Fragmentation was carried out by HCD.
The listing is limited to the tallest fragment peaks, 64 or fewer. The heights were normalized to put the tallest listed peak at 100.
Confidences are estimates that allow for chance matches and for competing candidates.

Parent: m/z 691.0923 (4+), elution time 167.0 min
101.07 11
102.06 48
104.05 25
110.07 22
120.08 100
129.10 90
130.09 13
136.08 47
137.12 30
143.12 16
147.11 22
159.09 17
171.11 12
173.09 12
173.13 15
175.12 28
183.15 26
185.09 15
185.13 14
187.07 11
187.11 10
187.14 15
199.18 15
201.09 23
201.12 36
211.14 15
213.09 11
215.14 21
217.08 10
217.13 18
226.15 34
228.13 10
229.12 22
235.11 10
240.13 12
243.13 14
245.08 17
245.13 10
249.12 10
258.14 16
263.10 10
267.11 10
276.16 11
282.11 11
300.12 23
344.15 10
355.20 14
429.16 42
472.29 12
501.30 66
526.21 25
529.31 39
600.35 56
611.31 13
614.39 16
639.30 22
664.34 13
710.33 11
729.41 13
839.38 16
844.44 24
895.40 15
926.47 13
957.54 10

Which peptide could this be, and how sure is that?
PSDEPIAEAPFKFDMELDDLPKEK
Est. probability: 99%
Could also be: none found

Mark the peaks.
* 102.06 = Imm-E
* 104.05 = Imm-M
* 120.08 = Imm-F
* 129.10 = y1-H2O
* 130.09 = y1-NH3
* 147.11 = y1
* 185.09 = b2
* 258.14 = y2-H2O
* 276.16 = y2
* 282.11 = b3-H2O
* 300.12 = b3
* 344.15 = int LDD
* 355.20 = int PKE
* 429.16 = b4
* 501.30 = y4
* 526.21 = b5
* 614.39 = y5
* 639.30 = b6
* 710.33 = b7
* 729.41 = y6
* 839.38 = b8
* 844.44 = y7
* 926.47 = y15++

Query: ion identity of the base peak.
The ion at m/z 120.08 is Imm-F, corresponding to the immonium ion of phenylalanine.